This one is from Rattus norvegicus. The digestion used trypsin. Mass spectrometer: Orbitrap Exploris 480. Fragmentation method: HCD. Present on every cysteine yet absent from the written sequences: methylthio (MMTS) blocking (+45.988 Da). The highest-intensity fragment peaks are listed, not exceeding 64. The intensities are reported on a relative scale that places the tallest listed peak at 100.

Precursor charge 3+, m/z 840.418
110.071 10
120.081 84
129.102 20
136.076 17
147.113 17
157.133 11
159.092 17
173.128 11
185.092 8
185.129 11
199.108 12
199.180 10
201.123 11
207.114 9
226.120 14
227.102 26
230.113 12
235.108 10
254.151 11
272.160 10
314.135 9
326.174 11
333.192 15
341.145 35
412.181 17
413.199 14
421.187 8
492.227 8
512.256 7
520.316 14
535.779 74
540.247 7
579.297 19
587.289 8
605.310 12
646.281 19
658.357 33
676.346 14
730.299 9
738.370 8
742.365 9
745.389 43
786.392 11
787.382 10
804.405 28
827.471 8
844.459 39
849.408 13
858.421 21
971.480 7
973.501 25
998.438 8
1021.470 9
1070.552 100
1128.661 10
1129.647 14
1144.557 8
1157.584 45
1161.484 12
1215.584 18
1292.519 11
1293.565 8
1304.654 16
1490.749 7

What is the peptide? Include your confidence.
LASFWAQPQDAFSPEVSPEVWK
Confidence: 0.99

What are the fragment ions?
Imm-F at 120.08 | y1-H2O+ at 129.10 | y1+ at 147.11 | a2+ at 157.13 | Imm-W at 159.09 | internal SP at 185.09 | b2+ at 185.13 | internal PE-CO at 199.11 | internal SF-CO at 207.11 | internal QP at 226.12 | internal PE at 227.10 | internal SF at 235.11 | b3-H2O+ at 254.15 | b3+ at 272.16 | internal SPE at 314.14 | y2+ at 333.19 | internal PQD at 341.15 | internal PQDA at 412.18 | internal SFW at 421.19 | internal ASFW at 492.23 | y9++ at 535.78 | y10++ at 579.30 | b5+ at 605.31 | internal PQDAFS at 646.28 | y5+ at 658.36 | b6+ at 676.35 | y6+ at 745.39 | b7-H2O+ at 786.39 | b7-NH3+ at 787.38 | b7+ at 804.41 | y7+ at 844.46 | y15-H2O++ at 849.41 | y15++ at 858.42 | y8+ at 973.50 | y9+ at 1070.55 | y10+ at 1157.58 | b11+ at 1215.58 | y11+ at 1304.65

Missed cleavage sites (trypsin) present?
No, none.

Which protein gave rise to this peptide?
Acylglycerol kinase, mitochondrial (Agk, D3Z9L0), residues 351 to 372.